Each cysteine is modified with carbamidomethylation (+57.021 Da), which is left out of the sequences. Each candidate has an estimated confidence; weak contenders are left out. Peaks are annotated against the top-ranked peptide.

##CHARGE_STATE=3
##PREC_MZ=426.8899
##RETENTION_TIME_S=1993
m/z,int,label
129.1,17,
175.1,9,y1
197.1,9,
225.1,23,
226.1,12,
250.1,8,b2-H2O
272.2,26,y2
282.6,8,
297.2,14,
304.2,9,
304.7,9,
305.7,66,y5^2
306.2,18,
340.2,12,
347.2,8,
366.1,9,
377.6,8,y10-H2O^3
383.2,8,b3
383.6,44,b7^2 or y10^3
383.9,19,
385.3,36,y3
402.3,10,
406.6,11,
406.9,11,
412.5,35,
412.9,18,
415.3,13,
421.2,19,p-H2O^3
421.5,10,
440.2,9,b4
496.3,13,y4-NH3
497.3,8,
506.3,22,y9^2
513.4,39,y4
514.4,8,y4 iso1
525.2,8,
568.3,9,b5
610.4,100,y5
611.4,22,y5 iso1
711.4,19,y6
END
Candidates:
  (carb)-SHDGKTPQLPR	0.90
Modified residues: carbamylation on the N-terminus | Calculated monoisotopic mass: 1277.6476 Da | Intensity explained: 61% | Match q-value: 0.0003 | From protein: Myelin expression factor 2 (MYEF2, Q9P2K5) | Location: 319-329 | Order not fixed by the main ion series: S1-H2

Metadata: Derived from Homo sapiens. Digestion enzyme: trypsin. For these measurements the instrument was Orbitrap Fusion Lumos and fragmentation was done by HCD. MS2 resolution: low (0.5 m/z tolerance).